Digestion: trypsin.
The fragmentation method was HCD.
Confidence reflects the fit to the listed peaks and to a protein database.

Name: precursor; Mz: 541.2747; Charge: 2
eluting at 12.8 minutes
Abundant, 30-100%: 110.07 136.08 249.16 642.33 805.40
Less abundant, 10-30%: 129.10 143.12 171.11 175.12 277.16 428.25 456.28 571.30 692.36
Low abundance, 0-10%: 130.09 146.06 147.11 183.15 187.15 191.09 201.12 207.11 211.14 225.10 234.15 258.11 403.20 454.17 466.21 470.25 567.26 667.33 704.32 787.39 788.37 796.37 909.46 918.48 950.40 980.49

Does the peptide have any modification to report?
No, nothing to report.

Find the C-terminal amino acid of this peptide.
Arginine, R.

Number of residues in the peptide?
The peptide has 9 residues.

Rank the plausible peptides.
* YLYATSHAR [99%]

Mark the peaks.
| m/z | ion |
|---|---|
| 175.12 | y1+ |
| 470.25 | y4+ |
| 571.30 | y5+ |
| 642.33 | y6+ |
| 805.40 | y7+ |
| 403.20 | y7++ |
| 918.48 | y8+ |
| 277.16 | b2+ |
| 787.39 | y7-H2O+ |
| 788.37 | y7-NH3+ |
| 249.16 | a2+ |
| 225.10 | int. SH |
| 110.07 | imm. H |
| 136.08 | imm. Y |

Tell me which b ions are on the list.
b2.

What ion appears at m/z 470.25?
At m/z 470.25: y4+, corresponding to the last 4 residues (SHAR), charge 1+.

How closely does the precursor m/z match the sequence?
Theory gives m/z 541.2749; the error is then -0.4 ppm.

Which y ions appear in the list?
y1, y4, y5, y6, y7 and y8.